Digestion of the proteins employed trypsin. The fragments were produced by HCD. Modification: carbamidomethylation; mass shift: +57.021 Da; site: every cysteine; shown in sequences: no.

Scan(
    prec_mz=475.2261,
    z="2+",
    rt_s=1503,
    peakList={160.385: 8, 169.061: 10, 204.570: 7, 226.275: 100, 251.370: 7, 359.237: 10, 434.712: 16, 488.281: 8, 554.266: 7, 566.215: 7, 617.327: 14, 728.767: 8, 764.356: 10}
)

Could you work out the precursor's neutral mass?
948.438 Da [(m/z − 1.00728) × 2].

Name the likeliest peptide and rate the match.
ANM(ox)EELAR
Estimated probability: 99%

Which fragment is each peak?
359.237 y3; 488.281 y4; 617.327 y5; 764.356 y6; 169.061 b2-NH3

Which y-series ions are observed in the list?
y3, y4, y5 and y6.

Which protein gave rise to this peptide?
methylmalonate-semialdehyde dehydrogenase (CoA acylating) (CHLRE_16g675650v5, A8J3L9, Chlamydomonas reinhardtii), residues 110 to 117.

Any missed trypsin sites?
The peptide contains none.

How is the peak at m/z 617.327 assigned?
Ion: y5. m/z: 617.327. Corresponds to the last 5 residues (EELAR), charge 1+.